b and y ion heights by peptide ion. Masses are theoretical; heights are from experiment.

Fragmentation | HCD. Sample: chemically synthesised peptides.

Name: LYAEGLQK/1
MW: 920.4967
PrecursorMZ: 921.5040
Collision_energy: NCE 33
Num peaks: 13
147.113 10 y1
275.171 50 y2
277.155 52 b2
348.192 30 b3
388.255 24 y3
445.277 100 y4
477.234 10 b4
534.256 38 b5
574.320 50 y5
645.357 61 y6
647.340 20 b6
775.398 8 b7
808.420 22 y7

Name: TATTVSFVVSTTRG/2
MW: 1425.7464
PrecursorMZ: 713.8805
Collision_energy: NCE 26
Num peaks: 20
173.092 16 b2
232.140 3 y2
274.140 9 b3
333.188 3 y3
375.187 6 b4
434.236 9 y4
474.256 9 b5
521.268 29 y5
561.288 2 b6
620.336 37 y6
627.838 2 y12^2
676.364 2 b13^2
708.356 2 b7
719.405 33 y7
807.425 3 b8
866.473 30 y8
953.505 100 y9
1052.573 23 y10
1153.621 15 y11
1254.669 9 y12

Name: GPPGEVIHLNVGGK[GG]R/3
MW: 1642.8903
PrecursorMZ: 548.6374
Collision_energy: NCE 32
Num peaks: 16
155.081 22 b2
175.119 6 y1
252.134 2 b3
474.278 1 y3
497.781 6 y8^2
531.300 10 y4
554.323 3 y9^2
603.857 4 y10^2
630.368 4 y5
668.378 4 y11^2
696.889 11 y12^2
744.411 17 y6
745.415 100 y13^2
857.495 15 y7
994.554 21 y8
1107.638 8 y9

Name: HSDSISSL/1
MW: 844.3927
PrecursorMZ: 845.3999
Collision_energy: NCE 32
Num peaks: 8
219.134 2 y2
225.098 100 b2
306.166 7 y3
340.125 65 b3
427.157 84 b4
540.241 65 b5
627.273 42 b6
714.305 24 b7

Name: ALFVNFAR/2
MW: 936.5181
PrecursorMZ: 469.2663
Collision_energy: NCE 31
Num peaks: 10
175.119 10 y1
185.128 24 b2
246.156 3 y2
332.197 8 b3
377.206 3 y6^2
393.224 8 y3
507.267 66 y4
606.336 61 y5
753.404 100 y6
866.488 1 y7

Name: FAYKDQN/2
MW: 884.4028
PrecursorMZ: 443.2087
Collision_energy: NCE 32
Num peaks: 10
133.061 29 y1
219.113 62 b2
261.119 12 y2
376.146 16 y3
382.176 7 b3
504.241 60 y4
625.298 7 b5
667.305 100 y5
738.342 54 y6
753.357 5 b6